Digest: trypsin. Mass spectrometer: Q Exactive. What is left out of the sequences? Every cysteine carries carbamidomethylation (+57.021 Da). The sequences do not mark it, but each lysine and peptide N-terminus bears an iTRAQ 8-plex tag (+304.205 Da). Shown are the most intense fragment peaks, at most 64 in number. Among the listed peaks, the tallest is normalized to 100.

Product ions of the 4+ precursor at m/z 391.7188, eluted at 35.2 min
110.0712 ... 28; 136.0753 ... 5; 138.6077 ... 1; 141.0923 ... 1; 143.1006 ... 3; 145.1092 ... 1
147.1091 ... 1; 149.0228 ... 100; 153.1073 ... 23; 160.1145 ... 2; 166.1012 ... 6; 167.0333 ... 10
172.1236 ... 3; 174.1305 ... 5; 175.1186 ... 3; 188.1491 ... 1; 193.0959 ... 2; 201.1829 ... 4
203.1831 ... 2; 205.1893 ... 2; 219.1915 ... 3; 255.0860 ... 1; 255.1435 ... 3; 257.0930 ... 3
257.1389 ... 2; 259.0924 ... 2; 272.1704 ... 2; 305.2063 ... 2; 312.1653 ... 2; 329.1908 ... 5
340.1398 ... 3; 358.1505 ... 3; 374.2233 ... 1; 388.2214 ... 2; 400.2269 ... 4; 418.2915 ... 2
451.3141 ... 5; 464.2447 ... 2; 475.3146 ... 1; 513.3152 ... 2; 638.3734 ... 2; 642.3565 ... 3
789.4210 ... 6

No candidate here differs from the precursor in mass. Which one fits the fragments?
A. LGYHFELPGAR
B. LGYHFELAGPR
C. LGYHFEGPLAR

Which one? B, LGYHFELAGPR. The b and y ions that match come to 9 for A, 11 for B and 8 for C.

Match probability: 0.99
Annotation: 110.0712 is imm H, 136.0753 is imm Y, 175.1186 is y1+, 255.1435 is y2-NH3+, 272.1704 is y2+, 312.1653 is y3-NH3+, 329.1908 is y3+, 358.1505 is internal GYH, 388.2214 is b4++, 400.2269 is y4+, 418.2915 is b1+, 475.3146 is b2+, 513.3152 is y5+, 638.3734 is b3+, 642.3565 is y6+, 789.4210 is y7+